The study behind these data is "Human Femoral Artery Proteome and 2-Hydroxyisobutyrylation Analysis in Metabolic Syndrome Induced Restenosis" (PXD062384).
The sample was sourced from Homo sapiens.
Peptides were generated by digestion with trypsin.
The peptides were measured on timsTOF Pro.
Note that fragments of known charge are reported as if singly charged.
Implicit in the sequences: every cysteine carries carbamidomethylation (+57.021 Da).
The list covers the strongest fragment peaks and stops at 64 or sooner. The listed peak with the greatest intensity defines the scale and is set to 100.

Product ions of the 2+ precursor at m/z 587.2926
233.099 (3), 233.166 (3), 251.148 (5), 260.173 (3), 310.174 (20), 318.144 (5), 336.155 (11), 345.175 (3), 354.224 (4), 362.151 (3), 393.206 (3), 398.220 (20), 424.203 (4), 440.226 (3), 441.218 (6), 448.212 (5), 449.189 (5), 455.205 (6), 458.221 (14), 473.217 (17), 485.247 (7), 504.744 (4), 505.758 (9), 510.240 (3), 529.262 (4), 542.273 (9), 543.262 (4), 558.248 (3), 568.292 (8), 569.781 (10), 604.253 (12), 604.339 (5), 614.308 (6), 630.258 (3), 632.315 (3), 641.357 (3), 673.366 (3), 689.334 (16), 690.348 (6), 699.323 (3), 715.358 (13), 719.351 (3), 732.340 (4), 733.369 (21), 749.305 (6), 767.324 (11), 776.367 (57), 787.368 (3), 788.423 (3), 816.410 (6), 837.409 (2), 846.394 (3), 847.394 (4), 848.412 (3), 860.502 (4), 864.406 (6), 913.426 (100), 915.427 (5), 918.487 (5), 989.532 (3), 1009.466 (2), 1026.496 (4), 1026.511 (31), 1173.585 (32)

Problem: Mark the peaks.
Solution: {"310.174": "y2 +YK", "441.218": "y3 +M", "689.334": "y5 +FT", "345.175": "y5++", "776.367": "y6 +S", "913.426": "y7 +H", "1026.511": "y8 +L", "398.220": "b3 +FLH", "485.247": "b4 +S", "632.315": "b5 +F", "733.369": "b6 +T", "864.406": "b7 +M", "448.212": "y7-H2O++", "614.308": "b5-H2O", "715.358": "b6-H2O", "846.394": "b7-H2O", "1009.466": "b8-H2O", "233.166": "a2", "1173.585": "prec", "318.144": "int(SFT-H2O)", "336.155": "int(SFT)", "473.217": "int(HSFT)"}

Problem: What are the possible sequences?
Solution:
#1 FLHSFTMYK (secure)

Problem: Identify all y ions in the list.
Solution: y2, y3, y5, y6, y7 and y8.